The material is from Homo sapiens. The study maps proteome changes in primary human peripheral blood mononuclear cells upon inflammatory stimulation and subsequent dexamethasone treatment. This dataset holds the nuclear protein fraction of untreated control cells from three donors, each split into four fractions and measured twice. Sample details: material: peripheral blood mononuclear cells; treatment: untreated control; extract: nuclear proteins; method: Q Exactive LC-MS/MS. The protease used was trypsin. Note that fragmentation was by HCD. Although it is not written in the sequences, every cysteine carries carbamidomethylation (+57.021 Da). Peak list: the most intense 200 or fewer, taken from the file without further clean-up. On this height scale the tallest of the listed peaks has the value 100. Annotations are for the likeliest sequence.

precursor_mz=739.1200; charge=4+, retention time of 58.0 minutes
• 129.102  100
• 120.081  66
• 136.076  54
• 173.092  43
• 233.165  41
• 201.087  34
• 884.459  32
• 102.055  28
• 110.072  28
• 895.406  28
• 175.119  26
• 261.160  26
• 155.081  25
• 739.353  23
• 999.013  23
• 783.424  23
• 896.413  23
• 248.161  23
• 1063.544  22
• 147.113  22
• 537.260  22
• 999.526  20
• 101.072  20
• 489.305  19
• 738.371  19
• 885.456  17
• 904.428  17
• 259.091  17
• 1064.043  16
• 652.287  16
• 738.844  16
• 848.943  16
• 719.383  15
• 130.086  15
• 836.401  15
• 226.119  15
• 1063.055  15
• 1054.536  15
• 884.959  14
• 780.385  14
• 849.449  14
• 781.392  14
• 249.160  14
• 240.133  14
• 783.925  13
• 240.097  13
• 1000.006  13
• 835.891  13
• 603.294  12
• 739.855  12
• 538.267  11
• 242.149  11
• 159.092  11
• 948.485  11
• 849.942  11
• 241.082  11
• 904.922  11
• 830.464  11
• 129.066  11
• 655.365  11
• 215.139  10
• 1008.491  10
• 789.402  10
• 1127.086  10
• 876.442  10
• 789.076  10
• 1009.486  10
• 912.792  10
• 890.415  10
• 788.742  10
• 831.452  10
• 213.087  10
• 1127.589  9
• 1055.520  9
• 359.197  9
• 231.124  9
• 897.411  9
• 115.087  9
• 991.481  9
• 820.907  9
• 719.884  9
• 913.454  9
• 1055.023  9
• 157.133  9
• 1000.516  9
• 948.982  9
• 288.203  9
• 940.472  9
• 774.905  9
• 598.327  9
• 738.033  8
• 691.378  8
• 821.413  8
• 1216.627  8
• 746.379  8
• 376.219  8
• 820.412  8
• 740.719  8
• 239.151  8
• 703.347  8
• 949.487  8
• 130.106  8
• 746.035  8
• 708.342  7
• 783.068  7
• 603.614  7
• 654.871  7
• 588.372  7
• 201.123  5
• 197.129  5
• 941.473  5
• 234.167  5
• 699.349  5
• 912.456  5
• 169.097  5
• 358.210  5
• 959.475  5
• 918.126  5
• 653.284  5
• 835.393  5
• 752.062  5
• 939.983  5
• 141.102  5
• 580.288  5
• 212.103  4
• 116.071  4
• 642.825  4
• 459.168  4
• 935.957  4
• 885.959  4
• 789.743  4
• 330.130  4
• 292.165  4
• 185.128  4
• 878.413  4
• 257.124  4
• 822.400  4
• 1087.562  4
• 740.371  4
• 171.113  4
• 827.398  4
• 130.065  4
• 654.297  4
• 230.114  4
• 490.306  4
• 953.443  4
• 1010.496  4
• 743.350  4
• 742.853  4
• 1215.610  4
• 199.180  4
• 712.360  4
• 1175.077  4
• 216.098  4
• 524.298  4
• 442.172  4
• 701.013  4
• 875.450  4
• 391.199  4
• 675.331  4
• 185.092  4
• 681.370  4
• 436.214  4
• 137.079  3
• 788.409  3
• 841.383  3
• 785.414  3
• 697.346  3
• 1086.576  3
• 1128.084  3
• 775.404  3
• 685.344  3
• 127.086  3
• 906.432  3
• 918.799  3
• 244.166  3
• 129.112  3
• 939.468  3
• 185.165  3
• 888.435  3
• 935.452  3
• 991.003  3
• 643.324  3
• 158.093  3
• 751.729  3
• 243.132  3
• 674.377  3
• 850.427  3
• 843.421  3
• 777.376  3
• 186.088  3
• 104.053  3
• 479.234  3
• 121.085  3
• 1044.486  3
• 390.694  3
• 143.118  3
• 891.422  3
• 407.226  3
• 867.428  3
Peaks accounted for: 101.072 [imm Q]; 102.055 [imm E]; 104.053 [imm M]; 110.072 [imm H]; 129.102 [y(1)-H2O]; 129.112 [imm R]; 130.065 [y(2)-NH3 2+]; 130.086 [y(1)-NH3]; 147.113 [y(1)]; 173.092 [a(2)]; 201.087 [b(2)]; 330.130 [b(3)]; 358.210 [KQT internal]; 459.168 [b(4)]; 479.234 [b(8) 2+]; 598.327 [y(9) 2+]; 654.871 [y(10) 2+]; 674.377 [y(5)]; 719.383 [y(11) 2+]; 719.884 [y(11) 2+ isotope]; 751.729 [y(18) 3+]; 752.062 [y(18) 3+ isotope]; 774.905 [y(12)-NH3 2+]; 775.404 [y(12)-NH3 2+ isotope]; 783.424 [y(12) 2+]; 783.925 [y(12) 2+ isotope]; 785.414 [y(6)-H2O]; 848.943 [y(13) 2+]; 849.449 [y(13) 2+ isotope]; 875.450 [y(21) 3+]; 884.459 [y(14) 2+]; 884.959 [y(14) 2+ isotope]; 885.456 [y(14) 2+ 2nd isotope]; 885.959 [y(14) 2+ 3rd isotope]; 939.468 [y(15)-H2O 2+]; 939.983 [y(15)-NH3 2+]; 948.485 [y(15) 2+]; 948.982 [y(15) 2+ isotope]; 949.487 [y(15) 2+ 2nd isotope]; 999.013 [y(16) 2+]; 1054.536 [y(17)-NH3 2+]; 1063.055 [y(17) 2+]; 1127.086 [y(18) 2+]; 1127.589 [y(18) 2+ isotope]; 1128.084 [y(18) 2+ 2nd isotope]
Putative IDs: {"AEEEIQ(deam)KQTQAMQELHRVELEREK": "55%", "AEEEIQKQTQAMQELHRVELEREK isolated at M+1": "25%", "AEEEIQKQ(deam)TQAMQELHRVELEREK": "15%"}
Likely also present: IYKHWDFNVIDKDTSSSR (3+, m/z 737.70): 175.119 [y(1)]; 436.214 [y(4)]; 537.260 [y(5)]; 652.287 [y(6)]; 780.385 [y(7)]; 895.406 [y(8)]; 1008.491 [y(9)]